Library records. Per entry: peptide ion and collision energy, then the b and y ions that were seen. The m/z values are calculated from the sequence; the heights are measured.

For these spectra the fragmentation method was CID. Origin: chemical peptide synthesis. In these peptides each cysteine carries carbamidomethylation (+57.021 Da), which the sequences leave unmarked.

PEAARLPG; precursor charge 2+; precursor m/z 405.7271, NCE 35
173.092 90 y2
227.103 330 b2
263.143 10 b5^2+
286.176 20 y3
298.140 80 b3
319.685 30 b6^2+
368.211 60 b7^2+
369.177 10 b4
442.277 40 y4
513.314 160 y5
525.278 30 b5
584.352 999 y6
638.362 120 b6
713.394 240 y7

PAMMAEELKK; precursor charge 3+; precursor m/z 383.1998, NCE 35
147.113 100 y1
169.097 180 b2
194.650 90 y3^2+
259.171 110 y4^2+
275.208 80 y2
300.138 240 b3
323.692 50 y5^2+
359.211 80 y6^2+
388.292 80 y3
424.731 180 y7^2+
431.178 230 b4
490.251 639 y8^2+
501.243 30 b9^2+
502.215 310 b5
517.334 380 y4
525.770 999 y9^2+
631.258 150 b6
646.377 160 y5
717.414 170 y6
760.300 70 b7
848.455 80 y7
873.384 30 b8

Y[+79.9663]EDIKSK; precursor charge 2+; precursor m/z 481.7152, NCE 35
147.113 90 y1
234.145 330 y2
238.166 20 y4^2+
295.679 70 y5^2+
360.200 150 y6^2+
362.240 629 y3
365.146 110 b5^2+
373.080 849 b2
408.662 160 b6^2+
475.324 779 y4
488.106 160 b3
590.351 999 y5
601.191 240 b4
719.393 190 y6
729.286 70 b5
816.318 110 b6

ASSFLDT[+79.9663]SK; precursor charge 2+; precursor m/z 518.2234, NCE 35
159.076 170 b2
234.145 110 y2
246.108 30 b3
322.139 30 y5^2+
393.177 100 b4
395.673 40 y6^2+
415.159 330 y3
439.189 689 y7^2+
482.705 350 y8^2+
506.261 320 b5
530.186 549 y4
621.288 290 b6
643.270 899 y5
790.338 460 y6
802.302 20 b7
877.370 999 y7
889.334 40 b8
964.402 50 y8

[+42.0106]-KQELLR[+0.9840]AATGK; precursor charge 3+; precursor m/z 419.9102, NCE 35
153.095 20 y3^2+
171.113 50 b1
376.219 10 y4
406.237 30 b6^2+
415.758 20 y8^2+
447.256 10 y5
480.280 130 y9^2+
544.309 999 y10^2+
556.309 30 b10^2+

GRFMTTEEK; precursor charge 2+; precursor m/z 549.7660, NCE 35
214.130 30 b2
276.155 270 y2
361.198 20 b3
405.198 20 y3
412.192 10 b7^2+
443.205 10 y7^2+
476.713 40 b8^2+
492.239 110 b4
506.246 70 y4
521.255 50 y8^2+
593.286 70 b5
607.293 60 y5
694.334 110 b6
738.334 40 y6
823.377 999 b7
885.402 90 y7
952.419 470 b8

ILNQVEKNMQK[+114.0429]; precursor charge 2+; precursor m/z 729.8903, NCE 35
227.175 40 b2
261.156 370 y1
341.218 60 b3
381.700 10 y5^2+
389.214 110 y2
413.245 50 b7^2+
446.221 30 y6^2+
469.277 70 b4
470.267 70 b8^2+
520.255 120 y3
535.787 20 b9^2+
559.785 60 y8^2+
568.345 150 b5
599.816 180 b10^2+
616.806 430 y9^2+
634.298 120 y4
673.348 999 y10^2+
697.388 120 b6
762.393 210 y5
825.483 40 b7
891.435 450 y6
939.526 100 b8
990.504 230 y7
1070.566 250 b9
1118.562 50 y8
1198.625 579 b10
1232.605 40 y9

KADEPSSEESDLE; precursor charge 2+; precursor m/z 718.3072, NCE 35
261.145 50 y2
315.166 20 b3
376.171 10 y3
444.209 200 b4
463.203 30 y4
487.209 20 b9^2+
530.725 30 b10^2+
541.262 20 b5
588.239 270 b11^2+
592.246 60 y5
628.294 60 b6
644.781 999 b12^2+
808.321 40 y7
844.368 100 b8
895.353 10 y8
973.411 130 b9
992.405 250 y9
1060.443 60 b10
1121.448 110 y10
1175.470 220 b11
1288.554 130 b12

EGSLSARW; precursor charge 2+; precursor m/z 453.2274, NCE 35
187.071 80 b2
205.097 470 y1
274.103 50 b3
316.679 30 y5^2+
351.182 160 b7^2+
360.195 90 y6^2+
361.198 410 y2
387.187 90 b4
388.706 20 y7^2+
432.235 829 y3
474.219 30 b5
519.267 999 y4
545.257 20 b6
632.352 100 y5
701.358 110 b7
719.383 160 y6
776.405 10 y7

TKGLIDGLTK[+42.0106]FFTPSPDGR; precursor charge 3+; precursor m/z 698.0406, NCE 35
232.140 80 y2
314.656 130 y6^2+
347.167 10 y3
365.180 70 y7^2+
400.255 20 b4
438.714 30 y8^2+
444.220 70 y4
512.248 30 y9^2+
513.340 50 b5
531.252 70 y5
535.316 40 b10^2+
597.301 20 y10^2+
608.850 150 b11^2+
628.305 999 y6
647.825 40 y11^2+
682.385 270 b12^2+
685.388 20 b7
729.353 380 y7
732.878 529 y13^2+
781.435 50 b14^2+
790.391 40 y14^2+
798.472 70 b8
824.951 10 b15^2+
846.933 20 y15^2+
876.421 190 y8
899.520 40 b9
930.991 20 b17^2+
931.986 60 y17^2+
1023.489 70 y9
1069.625 40 b10
1193.595 10 y10
1216.694 40 b11
1363.762 30 b12
1464.748 70 y13